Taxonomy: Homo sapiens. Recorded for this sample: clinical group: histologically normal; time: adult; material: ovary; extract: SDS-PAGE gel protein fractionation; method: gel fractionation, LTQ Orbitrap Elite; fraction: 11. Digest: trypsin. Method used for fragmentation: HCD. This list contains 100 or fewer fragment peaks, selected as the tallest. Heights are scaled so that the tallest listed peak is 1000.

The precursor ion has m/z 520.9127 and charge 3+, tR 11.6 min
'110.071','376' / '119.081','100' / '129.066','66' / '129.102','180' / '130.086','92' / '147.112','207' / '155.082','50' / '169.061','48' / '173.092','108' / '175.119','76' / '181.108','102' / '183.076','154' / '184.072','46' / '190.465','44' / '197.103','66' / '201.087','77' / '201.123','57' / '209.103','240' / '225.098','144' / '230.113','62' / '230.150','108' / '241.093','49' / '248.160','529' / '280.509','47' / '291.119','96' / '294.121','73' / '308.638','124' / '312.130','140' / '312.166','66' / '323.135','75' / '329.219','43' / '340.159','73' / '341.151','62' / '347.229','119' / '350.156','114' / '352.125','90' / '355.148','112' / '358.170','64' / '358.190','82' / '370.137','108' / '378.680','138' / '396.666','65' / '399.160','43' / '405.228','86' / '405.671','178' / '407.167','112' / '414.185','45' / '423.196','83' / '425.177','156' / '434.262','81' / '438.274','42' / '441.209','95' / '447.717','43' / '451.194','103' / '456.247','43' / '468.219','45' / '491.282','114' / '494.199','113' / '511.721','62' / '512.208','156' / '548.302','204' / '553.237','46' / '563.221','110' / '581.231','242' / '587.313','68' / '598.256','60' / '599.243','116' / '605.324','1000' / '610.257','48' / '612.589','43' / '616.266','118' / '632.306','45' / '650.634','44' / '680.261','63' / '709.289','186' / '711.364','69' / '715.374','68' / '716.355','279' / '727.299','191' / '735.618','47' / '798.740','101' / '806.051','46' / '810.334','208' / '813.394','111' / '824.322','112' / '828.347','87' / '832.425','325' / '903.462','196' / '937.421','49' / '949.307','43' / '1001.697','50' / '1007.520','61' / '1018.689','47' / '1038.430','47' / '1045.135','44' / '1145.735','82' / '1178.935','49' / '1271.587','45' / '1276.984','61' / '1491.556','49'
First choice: [Acetyl]-ASSHSSQTQGGGSVTK
Certainty: 99%
Modified residues: acetylation on the N-terminus | Molecular formula: C61H101N21O27 | Monoisotopic mass: 1559.7176 Da | Precursor mass error: -0.8 ppm | Explained intensity: 59% | Bonds covered: 13 of 15 | Protein: Prelamin-A/C (LMNA, P02545) | Protein's organism: Homo sapiens | Precursor neutral mass: 1559.716 Da | Stretches of unproven order: A1-S2, S3-H4
Fragment matches:
147.11 y1
248.16 y2
347.23 y3
434.26 y4
491.28 y5
548.30 y6
605.32 y7
201.09 b2
425.18 b4
512.21 b5
599.24 b6
727.30 b7
828.35 b8
129.10 y1-H2O
130.09 y1-NH3
230.15 y2-H2O
329.22 y3-H2O
587.31 y7-H2O
715.37 y8-H2O
716.36 y8-NH3
358.19 y8-H2O^2
183.08 b2-H2O
407.17 b4-H2O
494.20 b5-H2O
581.23 b6-H2O
291.12 b6-H2O^2
709.29 b7-H2O
355.15 b7-H2O^2
810.33 b8-H2O
405.67 b8-H2O^2
173.09 a2
197.10 int. SH-CO
201.12 int. VT
225.10 int. SH
230.11 int. QT
294.12 int. SSH-H2O
312.13 int. SSH
340.16 int. QTQ-H2O
358.17 int. QTQ
399.16 int. SSHS
110.07 H immonium